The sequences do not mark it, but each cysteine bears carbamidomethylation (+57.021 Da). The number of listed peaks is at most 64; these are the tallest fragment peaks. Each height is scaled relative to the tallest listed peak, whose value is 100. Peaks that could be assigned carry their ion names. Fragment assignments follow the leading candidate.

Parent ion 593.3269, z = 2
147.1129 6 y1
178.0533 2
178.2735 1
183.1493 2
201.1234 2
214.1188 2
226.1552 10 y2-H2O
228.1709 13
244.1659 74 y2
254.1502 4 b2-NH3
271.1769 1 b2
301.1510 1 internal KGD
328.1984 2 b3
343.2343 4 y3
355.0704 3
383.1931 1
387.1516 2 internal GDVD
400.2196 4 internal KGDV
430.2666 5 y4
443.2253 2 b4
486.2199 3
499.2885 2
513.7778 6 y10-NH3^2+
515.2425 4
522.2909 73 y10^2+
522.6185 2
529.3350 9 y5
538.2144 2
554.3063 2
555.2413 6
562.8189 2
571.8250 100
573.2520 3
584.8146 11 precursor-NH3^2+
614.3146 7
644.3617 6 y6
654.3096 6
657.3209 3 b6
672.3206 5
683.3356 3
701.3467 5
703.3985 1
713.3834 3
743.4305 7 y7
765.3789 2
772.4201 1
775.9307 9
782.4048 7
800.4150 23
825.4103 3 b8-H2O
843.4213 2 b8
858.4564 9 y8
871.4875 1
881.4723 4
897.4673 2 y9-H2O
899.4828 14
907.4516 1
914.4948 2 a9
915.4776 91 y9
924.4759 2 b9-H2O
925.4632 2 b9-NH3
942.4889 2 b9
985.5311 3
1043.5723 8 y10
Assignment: [Carbamyl]-VKGDVDVSVPK
Match confidence: 85%
Formula: C51H88N14O18 | Calculated mass: 1184.6401 Da | Precursor mass error: -0.7 ppm | Backbone bonds with an ion: 10 of 10 | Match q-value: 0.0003 | Order not fixed by the main ion series: none

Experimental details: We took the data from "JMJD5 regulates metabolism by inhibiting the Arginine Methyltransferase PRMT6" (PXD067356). The study covers Homo sapiens and Mus musculus. PAC digest on HILIC beads (KingFisher) with trypsin; nanoLC on 25 cm Aurora C18 column, 70 min gradient; Orbitrap Fusion Lumos, DIA mode (45 windows). Protease used: trypsin. Precursors were fragmented using HCD; instrument: Orbitrap Fusion Lumos.